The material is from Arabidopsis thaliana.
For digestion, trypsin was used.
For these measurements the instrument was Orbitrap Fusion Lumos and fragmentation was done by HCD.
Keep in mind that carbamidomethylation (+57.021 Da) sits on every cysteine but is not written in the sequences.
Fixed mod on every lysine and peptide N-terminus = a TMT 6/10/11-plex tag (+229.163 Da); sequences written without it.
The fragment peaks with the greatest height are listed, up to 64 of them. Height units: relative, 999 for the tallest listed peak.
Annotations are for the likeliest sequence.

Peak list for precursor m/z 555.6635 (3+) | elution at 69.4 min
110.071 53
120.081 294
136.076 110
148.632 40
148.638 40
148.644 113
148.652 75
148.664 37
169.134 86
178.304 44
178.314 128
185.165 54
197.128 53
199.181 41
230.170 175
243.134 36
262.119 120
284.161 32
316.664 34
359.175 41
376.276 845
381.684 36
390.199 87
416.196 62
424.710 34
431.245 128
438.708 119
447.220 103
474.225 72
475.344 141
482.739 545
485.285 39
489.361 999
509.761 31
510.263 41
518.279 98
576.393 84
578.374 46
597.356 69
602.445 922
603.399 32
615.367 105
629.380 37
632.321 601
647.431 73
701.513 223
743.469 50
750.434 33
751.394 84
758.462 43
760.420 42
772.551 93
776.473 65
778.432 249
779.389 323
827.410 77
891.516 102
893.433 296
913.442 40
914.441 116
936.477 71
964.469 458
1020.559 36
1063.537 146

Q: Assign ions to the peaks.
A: 376.276 y1 +K; 489.361 y2 +L; 602.445 y3 +I; 701.513 y4 +V; 772.551 y5 +A; 431.245 b2 +SN; 518.279 b3 +S; 632.321 b4 +N; 779.389 b5 +F; 893.433 b6 +N; 964.469 b7 +A; 1063.537 b8 +V; 751.394 a5; 936.477 a7; 262.119 int NF; 120.081 immonium F; 230.170 intact tag

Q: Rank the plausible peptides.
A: SNSNFNAVILK, 99%

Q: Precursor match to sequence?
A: Theoretical m/z 555.6627; mass error +1.4 ppm.

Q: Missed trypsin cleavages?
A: Missed sites: 0.

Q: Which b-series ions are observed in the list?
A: b2, b3, b4, b5, b6, b7 and b8.